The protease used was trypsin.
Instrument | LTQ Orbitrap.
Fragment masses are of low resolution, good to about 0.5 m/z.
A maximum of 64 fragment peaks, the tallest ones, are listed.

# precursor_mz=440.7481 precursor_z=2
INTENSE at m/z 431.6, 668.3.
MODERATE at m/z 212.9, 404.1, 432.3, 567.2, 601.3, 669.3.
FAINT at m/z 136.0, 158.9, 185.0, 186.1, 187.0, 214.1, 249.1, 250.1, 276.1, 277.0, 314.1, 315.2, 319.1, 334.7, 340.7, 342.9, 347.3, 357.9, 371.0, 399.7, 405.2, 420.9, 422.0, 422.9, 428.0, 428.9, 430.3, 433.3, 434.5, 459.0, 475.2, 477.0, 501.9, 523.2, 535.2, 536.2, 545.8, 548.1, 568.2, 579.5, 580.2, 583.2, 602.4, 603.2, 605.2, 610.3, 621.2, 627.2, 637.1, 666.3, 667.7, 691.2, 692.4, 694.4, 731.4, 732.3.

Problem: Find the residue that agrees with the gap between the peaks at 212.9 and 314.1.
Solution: Observed difference: 101.2. Matching residue: threonine (T). Residue mass: 101.0.

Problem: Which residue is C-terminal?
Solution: R = arginine.

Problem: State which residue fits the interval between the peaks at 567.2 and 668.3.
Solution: The residue mass of threonine (T) is 101.0, which matches the gap of 101.1.

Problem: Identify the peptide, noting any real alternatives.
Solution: {"VITYGATR": 0.95}

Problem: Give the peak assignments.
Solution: 276.1: y2; 347.3: y3; 404.1: y4; 567.2: y5; 668.3: y6; 212.9: b2; 314.1: b3; 185.0: a2; 431.6: p-H2O++; 405.2: y4 isotope; 568.2: y5 isotope; 669.3: y6 isotope

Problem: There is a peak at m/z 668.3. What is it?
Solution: m/z 668.3, ion y6, the last 6 residues (TYGATR), charge 1+.

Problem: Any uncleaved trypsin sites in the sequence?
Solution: None were missed.

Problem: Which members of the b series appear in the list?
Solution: b2 and b3.

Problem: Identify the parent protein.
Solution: Biotin carboxylase (accC, A0A2N4TPM4, Ralstonia pickettii), residues 388 to 395.